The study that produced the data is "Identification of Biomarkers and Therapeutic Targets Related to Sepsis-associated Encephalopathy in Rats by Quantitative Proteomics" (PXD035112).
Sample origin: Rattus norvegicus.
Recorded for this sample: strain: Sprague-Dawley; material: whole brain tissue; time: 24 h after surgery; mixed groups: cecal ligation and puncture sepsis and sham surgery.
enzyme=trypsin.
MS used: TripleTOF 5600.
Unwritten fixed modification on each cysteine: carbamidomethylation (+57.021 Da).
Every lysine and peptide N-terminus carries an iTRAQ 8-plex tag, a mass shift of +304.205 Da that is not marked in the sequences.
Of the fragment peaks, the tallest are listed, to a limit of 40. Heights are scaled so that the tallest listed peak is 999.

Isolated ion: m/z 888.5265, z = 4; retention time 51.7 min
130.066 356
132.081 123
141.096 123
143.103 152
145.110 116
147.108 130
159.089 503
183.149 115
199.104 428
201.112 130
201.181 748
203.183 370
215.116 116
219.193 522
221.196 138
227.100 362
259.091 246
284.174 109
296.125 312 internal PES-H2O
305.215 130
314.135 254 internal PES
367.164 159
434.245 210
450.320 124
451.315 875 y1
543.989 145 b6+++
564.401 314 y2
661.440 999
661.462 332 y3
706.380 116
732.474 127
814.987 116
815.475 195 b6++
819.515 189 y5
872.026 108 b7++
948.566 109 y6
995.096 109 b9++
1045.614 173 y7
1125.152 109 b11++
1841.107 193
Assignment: ESKKEDLVFIFWAPESAPLK, probability 99%
Monoisotopic mass: 3550.0522 Da | Mass error: +7.0 ppm